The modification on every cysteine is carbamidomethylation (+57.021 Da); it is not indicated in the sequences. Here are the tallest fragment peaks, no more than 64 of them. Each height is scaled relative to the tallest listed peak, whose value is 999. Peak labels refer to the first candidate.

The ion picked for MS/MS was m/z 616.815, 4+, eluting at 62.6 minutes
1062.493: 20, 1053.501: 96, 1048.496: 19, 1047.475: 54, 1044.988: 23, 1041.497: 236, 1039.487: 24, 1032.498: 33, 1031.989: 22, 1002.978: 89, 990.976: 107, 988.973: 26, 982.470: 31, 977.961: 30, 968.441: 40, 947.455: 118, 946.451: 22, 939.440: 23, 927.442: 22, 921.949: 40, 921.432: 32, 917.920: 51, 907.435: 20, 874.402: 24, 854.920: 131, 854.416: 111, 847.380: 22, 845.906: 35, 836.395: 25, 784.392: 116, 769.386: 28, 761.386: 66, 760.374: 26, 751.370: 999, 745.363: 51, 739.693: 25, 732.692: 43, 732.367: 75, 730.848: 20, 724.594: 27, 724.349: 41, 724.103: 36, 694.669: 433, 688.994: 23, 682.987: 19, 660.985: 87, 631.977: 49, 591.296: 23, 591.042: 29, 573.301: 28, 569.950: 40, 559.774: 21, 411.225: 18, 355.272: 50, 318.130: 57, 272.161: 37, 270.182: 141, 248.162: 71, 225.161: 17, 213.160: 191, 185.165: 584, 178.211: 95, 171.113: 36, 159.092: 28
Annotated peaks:
  159.092 immonium W
  171.113 int(GI)
  185.165 a_2
  213.160 b_2
  248.162 y_2
  270.182 b_3
  272.161 int(GIT)
  411.225 y_3
  569.950 y_15+++
  631.977 y_16+++
  660.985 y_17+++
  694.669 y_18+++
  732.367 y_19+++
  751.370 y_20+++
  761.386 y_13++
  784.392 y_21+++
  845.906 y_15-NH3++
  854.416 y_15++
  854.920 y_15++ M+1
  947.455 y_16++
  982.470 y_17-NH3++
  990.976 y_17++
  1032.498 y_18-H2O++
  1041.497 y_18++
Sequence: LVGITSWGEGCARREQPGVYTK
Assignment confidence: good, 90%
Mods: only the fixed ones; Chemical formula: C107H170N32O33S; Calculated monoisotopic mass: 2463.2329 Da; Matched intensity: 73%; Bonds covered: 10 of 21; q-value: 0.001; Order not fixed by the main ion series: G8-E9, G10-V19, T21-K22

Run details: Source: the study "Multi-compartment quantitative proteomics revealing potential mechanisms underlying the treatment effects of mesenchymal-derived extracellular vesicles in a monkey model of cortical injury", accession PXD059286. The sample was obtained from Macaca mulatta. Protein cleavage by trypsin. The instrument was Orbitrap Fusion Lumos, and the fragmentation method was HCD.